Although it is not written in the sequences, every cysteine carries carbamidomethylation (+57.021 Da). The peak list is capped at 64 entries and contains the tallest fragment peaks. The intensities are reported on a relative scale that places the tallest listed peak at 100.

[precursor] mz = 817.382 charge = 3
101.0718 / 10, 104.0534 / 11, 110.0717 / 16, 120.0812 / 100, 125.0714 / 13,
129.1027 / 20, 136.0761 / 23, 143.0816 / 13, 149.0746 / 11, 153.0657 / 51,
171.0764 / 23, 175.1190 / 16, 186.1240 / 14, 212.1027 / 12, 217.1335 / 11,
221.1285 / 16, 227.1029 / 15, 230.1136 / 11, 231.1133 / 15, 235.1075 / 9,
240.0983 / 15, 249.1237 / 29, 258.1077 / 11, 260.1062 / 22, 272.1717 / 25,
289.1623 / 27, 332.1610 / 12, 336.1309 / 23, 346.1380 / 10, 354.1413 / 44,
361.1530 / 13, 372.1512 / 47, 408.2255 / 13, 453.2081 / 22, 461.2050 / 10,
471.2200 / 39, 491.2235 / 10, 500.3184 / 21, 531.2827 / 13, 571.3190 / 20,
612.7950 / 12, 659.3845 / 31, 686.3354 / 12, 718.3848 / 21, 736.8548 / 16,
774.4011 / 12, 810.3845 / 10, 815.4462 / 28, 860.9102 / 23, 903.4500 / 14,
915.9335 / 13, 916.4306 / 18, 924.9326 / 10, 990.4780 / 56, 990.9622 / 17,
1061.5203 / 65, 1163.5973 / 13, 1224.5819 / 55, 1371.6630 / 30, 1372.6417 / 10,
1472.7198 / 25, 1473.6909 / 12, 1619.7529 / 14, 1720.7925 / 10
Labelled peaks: 101.0718 (immonium Q) | 104.0534 (immonium M) | 120.0812 (immonium F) | 136.0761 (immonium Y) | 143.0816 (a2) | 153.0657 (b2-H2O) | 171.0764 (b2) | 175.1190 (y1) | 221.1285 (int(TF-CO)) | 230.1136 (a3) | 231.1133 (int(VM)) | 235.1075 (int(YA)) | 240.0983 (b3-H2O) | 249.1237 (int(TF)) | 258.1077 (b3) | 260.1062 (int(MQ)) | 289.1623 (y2) | 354.1413 (b4-H2O) | 361.1530 (int(MQT)) | 372.1512 (b4) | 453.2081 (b5-H2O) | 471.2200 (b5) | 531.2827 (y4) | 612.7950 (y10 2+) | 659.3845 (y5) | 686.3354 (y11 2+) | 736.8548 (y12 2+) | 774.4011 (y6) | 810.3845 (y13 2+) | 860.9102 (y14 2+) | 903.4500 (y7) | 915.9335 (y15-H2O 2+) | 916.4306 (y15-NH3 2+) | 924.9326 (y15 2+) | 990.4780 (y8) | 1061.5203 (y9) | 1224.5819 (y10) | 1371.6630 (y11) | 1472.7198 (y12) | 1619.7529 (y13) | 1720.7925 (y14)
Sequence: [Acetyl]-AGSNVMQTFTFYASEDKLENR
Match probability: 90%
Modified residues: acetylation on the N-terminus
Chemical formula: C106H160N28O37S
Calculated mass: 2449.1220 Da
Cleavages seen: 18 of 20
Protein match: Betaine--homocysteine S-methyltransferase 1 (BHMT, Q93088)
Protein positions: 66-86

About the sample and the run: Sample from Homo sapiens. Digested with trypsin. Note that the instrument was Q Exactive HF.